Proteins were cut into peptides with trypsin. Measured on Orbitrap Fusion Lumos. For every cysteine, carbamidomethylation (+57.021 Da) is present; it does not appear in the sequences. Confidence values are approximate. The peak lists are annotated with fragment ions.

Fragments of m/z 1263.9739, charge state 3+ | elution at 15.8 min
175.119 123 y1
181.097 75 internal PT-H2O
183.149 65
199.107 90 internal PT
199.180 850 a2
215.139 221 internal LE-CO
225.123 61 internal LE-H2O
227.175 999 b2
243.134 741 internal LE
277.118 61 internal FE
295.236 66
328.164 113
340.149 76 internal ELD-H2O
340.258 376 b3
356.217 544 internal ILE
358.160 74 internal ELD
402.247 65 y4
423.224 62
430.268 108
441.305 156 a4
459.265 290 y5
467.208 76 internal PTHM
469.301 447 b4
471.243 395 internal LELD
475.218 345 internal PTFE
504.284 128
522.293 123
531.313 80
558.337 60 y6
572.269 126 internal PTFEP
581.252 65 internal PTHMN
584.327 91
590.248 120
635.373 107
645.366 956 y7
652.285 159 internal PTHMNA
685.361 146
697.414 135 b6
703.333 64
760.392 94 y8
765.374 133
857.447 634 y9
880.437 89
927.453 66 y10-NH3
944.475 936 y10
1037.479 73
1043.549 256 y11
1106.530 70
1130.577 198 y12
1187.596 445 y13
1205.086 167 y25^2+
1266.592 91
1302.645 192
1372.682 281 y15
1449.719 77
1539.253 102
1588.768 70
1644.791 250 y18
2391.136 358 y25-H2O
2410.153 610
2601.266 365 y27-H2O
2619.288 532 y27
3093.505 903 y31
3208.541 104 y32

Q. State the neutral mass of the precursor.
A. 3788.900 Da, found by subtracting 1.00728 from the m/z and multiplying the difference by 3.

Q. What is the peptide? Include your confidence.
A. LILELDPTFEPIPTHMNALGSQANGSVSPDSVGGGLR - 0.99

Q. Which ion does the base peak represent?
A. Ion: b2. m/z: 227.175. Corresponds to the first 2 residues (LI), charge 1+.